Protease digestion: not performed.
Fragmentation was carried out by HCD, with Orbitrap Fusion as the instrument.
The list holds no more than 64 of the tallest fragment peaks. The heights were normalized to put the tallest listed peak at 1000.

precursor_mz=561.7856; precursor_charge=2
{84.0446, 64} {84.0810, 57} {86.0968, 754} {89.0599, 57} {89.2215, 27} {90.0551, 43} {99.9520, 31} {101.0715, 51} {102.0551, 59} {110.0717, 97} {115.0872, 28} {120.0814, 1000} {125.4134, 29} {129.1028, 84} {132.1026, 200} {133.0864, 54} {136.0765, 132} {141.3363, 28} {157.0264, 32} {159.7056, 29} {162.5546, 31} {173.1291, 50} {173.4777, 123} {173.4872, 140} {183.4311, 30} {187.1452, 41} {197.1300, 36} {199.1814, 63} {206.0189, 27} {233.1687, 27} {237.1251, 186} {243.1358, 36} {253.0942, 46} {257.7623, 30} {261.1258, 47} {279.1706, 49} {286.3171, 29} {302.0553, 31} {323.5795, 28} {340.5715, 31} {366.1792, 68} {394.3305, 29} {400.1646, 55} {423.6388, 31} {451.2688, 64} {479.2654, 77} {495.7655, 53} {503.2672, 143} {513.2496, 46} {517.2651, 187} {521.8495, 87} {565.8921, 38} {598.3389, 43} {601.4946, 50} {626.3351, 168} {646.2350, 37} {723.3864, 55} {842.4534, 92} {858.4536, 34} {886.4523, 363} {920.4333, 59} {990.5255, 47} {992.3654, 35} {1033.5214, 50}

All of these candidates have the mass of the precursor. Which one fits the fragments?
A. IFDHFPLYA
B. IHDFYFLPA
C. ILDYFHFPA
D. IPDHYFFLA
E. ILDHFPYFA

The answer is ILDHFPYFA, option E. Matched b and y ion counts: 4 for A, 5 for B, 3 for C, 4 for D and 8 for E.

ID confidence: near certain, 98%
Annotated peaks:
| m/z | ion |
|---|---|
| 86.0968 | imm L/I |
| 90.0551 | y(1) |
| 110.0717 | imm H |
| 120.0814 | imm F |
| 136.0765 | imm Y |
| 199.1814 | a(2) |
| 237.1251 | y(2) |
| 253.0942 | internal DH |
| 261.1258 | internal PY |
| 366.1792 | internal LDH |
| 400.1646 | internal DHF |
| 451.2688 | a(4) |
| 479.2654 | b(4) |
| 513.2496 | internal LDHF |
| 517.2651 | b(8)++ |
| 598.3389 | a(5) |
| 626.3351 | b(5) |
| 723.3864 | b(6) |
| 858.4536 | a(7) |
| 886.4523 | b(7) |
| 1033.5214 | b(8) |